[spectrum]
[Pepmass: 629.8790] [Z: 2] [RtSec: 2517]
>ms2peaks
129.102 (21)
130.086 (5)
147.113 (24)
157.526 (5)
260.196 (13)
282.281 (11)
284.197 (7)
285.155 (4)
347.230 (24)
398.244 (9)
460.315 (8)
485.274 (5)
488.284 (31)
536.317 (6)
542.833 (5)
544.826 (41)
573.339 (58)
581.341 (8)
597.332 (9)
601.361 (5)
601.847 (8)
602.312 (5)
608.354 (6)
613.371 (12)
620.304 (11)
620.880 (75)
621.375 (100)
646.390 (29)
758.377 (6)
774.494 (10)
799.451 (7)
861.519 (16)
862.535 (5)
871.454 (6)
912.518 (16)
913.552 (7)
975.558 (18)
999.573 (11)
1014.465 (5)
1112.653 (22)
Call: LGLNSKWLSLK
Confidence: firm, 99%
Runners-up: none found
Elemental formula: C59H99N15O15
Calculated monoisotopic mass: 1257.7445 Da
Explained peaks:
129.10,y1-H2O
130.09,y1-NH3
147.11,y1
260.20,y2
284.20,b3
285.16,int(GLN)
347.23,y3
398.24,b4
460.32,y4
485.27,b5
488.28,y8^2+
536.32,y9-NH3^2+
544.83,y9^2+
573.34,y10^2+
613.37,b6
620.88,prec-H2O^2+
621.38,prec-NH3^2+
646.39,y5
774.49,y6
799.45,b7
861.52,y7
912.52,b8
975.56,y8
999.57,b9
1112.65,b10

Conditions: Conditions of this sample: run type: standard. How were the ions fragmented? By HCD. Source: synthetic peptides.